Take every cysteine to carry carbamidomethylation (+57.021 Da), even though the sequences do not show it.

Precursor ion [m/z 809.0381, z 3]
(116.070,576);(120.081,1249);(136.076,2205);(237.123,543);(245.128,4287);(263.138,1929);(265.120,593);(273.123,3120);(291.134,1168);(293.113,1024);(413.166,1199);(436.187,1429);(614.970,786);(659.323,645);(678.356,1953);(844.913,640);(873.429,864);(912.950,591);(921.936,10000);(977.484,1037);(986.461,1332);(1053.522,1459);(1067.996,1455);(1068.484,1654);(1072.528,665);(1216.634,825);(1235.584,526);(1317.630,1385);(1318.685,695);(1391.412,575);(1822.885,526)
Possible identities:
#1 [Acetyl]-TFYEPGEEITYSCKPGYVSR, probability 0.90
Modifications: acetylation on the N-terminus
Chemical formula: C109H157N25O36S
Mass error: -0.8 ppm
Intensity explained: 84%
Cleavages seen: 8 of 19
Residues whose order the peaks leave open: T1-F2, E7-I9, T10-Y11, S12-K14, P15-R20
Assignments: 678.36 y6 | 1053.52 y9 +SCK | 1317.63 y11 +TY | 659.32 y11²⁺ | 844.91 y14²⁺ +EEI | 873.43 y15²⁺ +G | 921.94 y16²⁺ +P | 986.46 y17²⁺ +E | 1068.00 y18²⁺ +Y | 291.13 b2 +[Acetyl]-TF | 245.13 y2-NH3 | 912.95 y16-H2O²⁺ | 273.12 b2-H2O | 436.19 b3-H2O | 116.07 a1 | 263.14 a2 | 237.12 int TY-CO | 265.12 int TY | 293.11 int YE | 413.17 int EPGE | 120.08 immonium F | 136.08 immonium Y

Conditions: The sample analysed here came from Homo sapiens. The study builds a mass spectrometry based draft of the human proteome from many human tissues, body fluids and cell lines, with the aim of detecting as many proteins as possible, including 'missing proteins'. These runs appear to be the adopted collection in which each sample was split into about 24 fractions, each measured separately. enzyme=trypsin. Fragmentation used: HCD.